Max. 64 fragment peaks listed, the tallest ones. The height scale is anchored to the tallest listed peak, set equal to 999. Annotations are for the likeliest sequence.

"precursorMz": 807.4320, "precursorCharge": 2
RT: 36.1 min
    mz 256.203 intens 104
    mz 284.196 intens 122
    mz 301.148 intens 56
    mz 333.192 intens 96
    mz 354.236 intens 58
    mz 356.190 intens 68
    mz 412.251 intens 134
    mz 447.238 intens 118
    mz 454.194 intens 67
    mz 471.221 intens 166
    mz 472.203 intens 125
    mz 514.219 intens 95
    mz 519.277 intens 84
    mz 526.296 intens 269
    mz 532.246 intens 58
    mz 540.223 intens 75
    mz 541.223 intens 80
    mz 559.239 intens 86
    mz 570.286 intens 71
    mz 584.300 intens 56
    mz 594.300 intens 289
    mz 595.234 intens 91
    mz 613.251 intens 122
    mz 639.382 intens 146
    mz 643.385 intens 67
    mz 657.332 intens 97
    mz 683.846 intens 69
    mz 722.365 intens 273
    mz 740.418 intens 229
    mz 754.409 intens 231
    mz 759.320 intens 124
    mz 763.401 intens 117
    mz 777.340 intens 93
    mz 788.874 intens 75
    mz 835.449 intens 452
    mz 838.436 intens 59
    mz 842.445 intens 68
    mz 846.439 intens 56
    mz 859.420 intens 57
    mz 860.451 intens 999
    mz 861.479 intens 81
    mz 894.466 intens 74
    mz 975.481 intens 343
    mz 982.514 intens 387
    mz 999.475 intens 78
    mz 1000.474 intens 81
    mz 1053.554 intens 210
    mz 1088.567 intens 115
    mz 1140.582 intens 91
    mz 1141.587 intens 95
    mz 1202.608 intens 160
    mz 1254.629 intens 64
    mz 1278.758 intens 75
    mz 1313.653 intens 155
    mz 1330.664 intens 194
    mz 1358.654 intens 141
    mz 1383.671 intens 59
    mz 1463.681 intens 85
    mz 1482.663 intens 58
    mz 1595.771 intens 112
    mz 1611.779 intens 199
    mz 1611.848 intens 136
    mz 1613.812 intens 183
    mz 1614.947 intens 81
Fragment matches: {"519.277": "y5", "763.401": "y7 +PF", "860.451": "y8 +P", "975.481": "y9 +D", "1088.567": "y10 +L", "1202.608": "y11 +N", "1330.664": "y12 +Q", "284.196": "b2 +[Carbamidomethyl]-IL", "412.251": "b3 +Q", "526.296": "b4 +N", "639.382": "b5 +L", "754.409": "b6 +D", "301.148": "y3-H2O", "842.445": "y8-H2O", "1313.653": "y12-NH3", "657.332": "y12-NH3++", "256.203": "a2", "356.190": "internal LQN", "471.221": "internal QNLD"}
Peptide call: [Carbamidomethyl]-ILQNLDPPFSIDGK [75%]

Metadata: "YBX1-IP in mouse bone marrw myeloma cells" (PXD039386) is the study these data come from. The specimen is from Mus musculus. The sample: material: bone marrow myeloma cells; treatment: immunoprecipitation with anti-YBX1 antibody; extract: YBX1 immunoprecipitate, in-gel trypsin digest. Protein cleavage by trypsin. Instrument: Q Exactive HF, CID.